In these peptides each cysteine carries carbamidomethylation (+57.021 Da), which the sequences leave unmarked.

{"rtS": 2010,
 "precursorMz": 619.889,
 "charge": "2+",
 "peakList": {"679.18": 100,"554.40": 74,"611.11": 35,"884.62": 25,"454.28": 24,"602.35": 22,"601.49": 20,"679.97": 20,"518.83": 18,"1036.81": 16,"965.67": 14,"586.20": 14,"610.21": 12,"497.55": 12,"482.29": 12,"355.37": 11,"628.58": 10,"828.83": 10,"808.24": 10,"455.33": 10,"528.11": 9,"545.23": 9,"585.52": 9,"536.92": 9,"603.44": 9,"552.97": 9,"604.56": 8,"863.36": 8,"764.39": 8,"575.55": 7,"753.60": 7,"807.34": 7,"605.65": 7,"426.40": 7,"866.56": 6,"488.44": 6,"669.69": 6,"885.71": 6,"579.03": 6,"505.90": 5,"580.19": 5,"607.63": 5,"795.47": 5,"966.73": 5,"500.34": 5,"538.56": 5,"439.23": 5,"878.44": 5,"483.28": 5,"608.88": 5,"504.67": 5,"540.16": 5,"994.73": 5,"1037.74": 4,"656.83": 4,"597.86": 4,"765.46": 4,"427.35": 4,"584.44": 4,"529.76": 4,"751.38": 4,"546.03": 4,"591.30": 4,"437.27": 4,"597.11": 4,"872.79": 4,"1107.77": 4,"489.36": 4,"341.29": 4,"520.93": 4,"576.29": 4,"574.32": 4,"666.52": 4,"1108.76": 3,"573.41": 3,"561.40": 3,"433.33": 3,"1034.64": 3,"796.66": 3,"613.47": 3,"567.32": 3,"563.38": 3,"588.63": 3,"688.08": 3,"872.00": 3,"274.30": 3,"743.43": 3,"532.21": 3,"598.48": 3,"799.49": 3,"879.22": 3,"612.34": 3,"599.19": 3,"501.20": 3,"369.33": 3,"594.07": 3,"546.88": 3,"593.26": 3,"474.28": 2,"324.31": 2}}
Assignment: KILPTLEAVAAL, very high
PTMs: none | Formula: C58H103N13O16 | Calculated monoisotopic mass: 1237.7646 Da | Intensity explained: 26% | Protein match: Interleukin enhancer-binding factor 2 (ILF2, Q12905)
Explained peaks: y3 (274.30), b3 (355.37), y5-H2O (426.40), b11++ (554.40), y6 (573.41), precursor-H2O++ (611.11), b6 (666.52), b7 (795.47), b7 iso1 (796.66), y9 (884.62), y9 iso1 (885.71), b9 (965.67), b9 iso1 (966.73), b10 (1036.81), b10 iso1 (1037.74), b11 (1107.77)

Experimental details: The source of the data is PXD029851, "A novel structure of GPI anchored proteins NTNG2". The sample originates from Homo sapiens. Experimental condition: strain: Expi293F; material: purified protein from PI-PLC-released cell supernatant; genotype: transient expression of HA-NTNG2; extract: HA affinity purification, in-gel chymotrypsin digest. Cleavage enzyme: chymotrypsin. Instrument | LTQ Orbitrap Velos. Fragment tolerance: 0.5 m/z.